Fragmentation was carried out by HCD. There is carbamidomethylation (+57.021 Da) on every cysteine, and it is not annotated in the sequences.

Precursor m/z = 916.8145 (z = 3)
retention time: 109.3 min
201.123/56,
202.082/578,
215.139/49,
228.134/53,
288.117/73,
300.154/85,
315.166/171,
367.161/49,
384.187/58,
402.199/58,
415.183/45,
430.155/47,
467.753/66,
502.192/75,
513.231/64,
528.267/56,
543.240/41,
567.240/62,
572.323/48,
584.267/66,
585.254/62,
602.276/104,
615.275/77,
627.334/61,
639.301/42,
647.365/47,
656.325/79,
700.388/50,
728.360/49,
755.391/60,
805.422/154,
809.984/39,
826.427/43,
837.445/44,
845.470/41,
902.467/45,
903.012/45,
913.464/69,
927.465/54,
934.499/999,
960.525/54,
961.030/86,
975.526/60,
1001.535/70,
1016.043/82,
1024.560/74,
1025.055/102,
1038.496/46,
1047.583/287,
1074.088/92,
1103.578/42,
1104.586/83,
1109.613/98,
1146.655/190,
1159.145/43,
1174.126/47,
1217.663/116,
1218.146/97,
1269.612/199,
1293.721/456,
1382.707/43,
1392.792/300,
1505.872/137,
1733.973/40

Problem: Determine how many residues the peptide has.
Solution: Number of residues: 24.

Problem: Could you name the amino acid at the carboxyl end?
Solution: R (arginine).

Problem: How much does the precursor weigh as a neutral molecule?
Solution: Result 2747.422 Da; calc: (m/z − 1.00728) × 3.

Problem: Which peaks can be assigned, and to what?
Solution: 934.50 = y7; 202.08 = b2; 1293.72 = y10; 1392.79 = y11; 1047.58 = y8; 1146.66 = y9; 315.17 = b3; 1505.87 = y12; 602.28 = b6; 1025.06 = y17(2+) iso1; 1109.61 = y19(2+); 1074.09 = y18(2+); 961.03 = y16(2+) iso1; 300.15 = EAV internal; 1024.56 = y17(2+); 288.12 = SEA internal; 584.27 = b6-H2O; 467.75 = y7(2+); 513.23 = b5-H2O; 585.25 = b6-NH3; 402.20 = b4; 384.19 = b4-H2O; 201.12 = LS internal; 960.53 = y16(2+); 228.13 = NL internal; 700.39 = y5; 572.32 = y4; 430.16 = QDAD internal; 647.37 = y10(2+); 1174.13 = y20(2+); 415.18 = DADL internal; 903.01 = y15(2+); 837.45 = y6; 1733.97 = y14; 809.98 = y13(2+)

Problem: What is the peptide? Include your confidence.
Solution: SNLSEAVQDADLLVFVIPHQFIHR
Estimated confidence: 0.99

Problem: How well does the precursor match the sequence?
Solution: Using the theoretical m/z of 916.8204, one obtains an error of -6.5 ppm.

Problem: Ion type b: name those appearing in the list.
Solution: b2, b3, b4 and b6.

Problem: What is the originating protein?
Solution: Glycerol-3-phosphate dehydrogenase 1-like protein (GPD1L, Q8N335), residues 79 to 102.